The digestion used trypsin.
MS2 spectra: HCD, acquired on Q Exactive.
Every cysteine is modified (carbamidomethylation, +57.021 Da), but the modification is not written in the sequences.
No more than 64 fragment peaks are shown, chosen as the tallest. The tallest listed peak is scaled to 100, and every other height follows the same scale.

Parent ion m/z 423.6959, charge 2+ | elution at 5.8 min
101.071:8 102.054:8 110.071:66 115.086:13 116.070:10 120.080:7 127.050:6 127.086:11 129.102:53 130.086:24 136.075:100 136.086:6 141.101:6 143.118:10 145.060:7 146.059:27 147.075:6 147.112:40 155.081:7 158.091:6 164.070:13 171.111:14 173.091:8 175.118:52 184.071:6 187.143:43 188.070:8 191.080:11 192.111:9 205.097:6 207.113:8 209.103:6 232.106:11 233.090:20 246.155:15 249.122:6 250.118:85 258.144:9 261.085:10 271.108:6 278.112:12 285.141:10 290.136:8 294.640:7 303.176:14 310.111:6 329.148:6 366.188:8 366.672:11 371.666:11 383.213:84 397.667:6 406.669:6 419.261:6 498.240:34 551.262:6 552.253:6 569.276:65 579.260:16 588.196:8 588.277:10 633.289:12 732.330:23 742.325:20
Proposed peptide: NYADHAR
Confidence in the match: very strong, 99%
Mods: none
Monoisotopic mass: 845.3780 Da
Error: -0.9 ppm
Share of listed intensity explained: 49%
Cleavages seen: 6 of 6
Stretches of unproven order: none
Marked peaks: 175.12 is y1 +R, 246.16 is y2 +A, 383.21 is y3 +H, 498.24 is y4 +D, 569.28 is y5 +A, 285.14 is y5²⁺, 366.67 is y6²⁺ +Y, 278.11 is b2 +NY, 158.09 is y1-NH3, 366.19 is y3-NH3, 551.26 is y5-H2O, 552.25 is y5-NH3, 261.09 is b2-NH3, 250.12 is a2, 209.10 is HA internal, 110.07 is Imm-H, 136.08 is Imm-Y